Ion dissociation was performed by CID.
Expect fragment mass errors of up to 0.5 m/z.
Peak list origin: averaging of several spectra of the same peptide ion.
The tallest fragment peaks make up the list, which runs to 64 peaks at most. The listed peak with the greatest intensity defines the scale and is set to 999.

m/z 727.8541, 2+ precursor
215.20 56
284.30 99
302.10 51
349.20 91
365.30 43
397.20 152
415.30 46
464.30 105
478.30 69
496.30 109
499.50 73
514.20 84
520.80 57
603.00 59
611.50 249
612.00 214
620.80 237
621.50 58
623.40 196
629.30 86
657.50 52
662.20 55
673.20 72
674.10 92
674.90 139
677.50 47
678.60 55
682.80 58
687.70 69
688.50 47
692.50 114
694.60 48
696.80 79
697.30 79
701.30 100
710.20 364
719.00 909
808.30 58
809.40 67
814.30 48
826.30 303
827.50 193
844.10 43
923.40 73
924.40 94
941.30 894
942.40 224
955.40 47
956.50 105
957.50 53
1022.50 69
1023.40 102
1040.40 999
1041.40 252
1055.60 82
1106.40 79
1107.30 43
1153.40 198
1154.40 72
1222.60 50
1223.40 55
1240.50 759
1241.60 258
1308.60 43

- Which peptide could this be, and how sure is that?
  TLSIVDNTFDSDK
Confidence in the match: confident
Close rivals: none in contention

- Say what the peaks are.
  b2 = 215.20, b3 = 302.10, y3 = 349.20, b4-H2O = 397.20, b4 = 415.30, y4 = 464.30, b5-H2O = 496.30, b5 = 514.20, y9²⁺ = 520.80, y11²⁺ = 620.80, b6 = 629.30, y12²⁺ = 677.50, prec-H2O²⁺ = 719.00, y7-H2O = 808.30, y7 = 826.30, y8-H2O = 923.40, y8-NH3 = 924.40, y8 = 941.30, y8 13C = 942.40, y9-H2O = 1022.50, y9-NH3 = 1023.40, y9 = 1040.40, y9 13C = 1041.40, b10 = 1106.40, b10 13C = 1107.30, y10 = 1153.40, y10 13C = 1154.40, y11-H2O = 1222.60, y11-NH3 = 1223.40, y11 = 1240.50, y11 13C = 1241.60, b12 = 1308.60

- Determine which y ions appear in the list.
  y3, y4, y7, y8, y9, y10, y11 and y12.

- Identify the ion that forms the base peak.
  You are looking at y9 at m/z 1040.40, which corresponds to the last 9 residues (VDNTFDSDK), charge 1+.

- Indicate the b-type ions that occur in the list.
  b2, b3, b4, b5, b6, b10 and b12.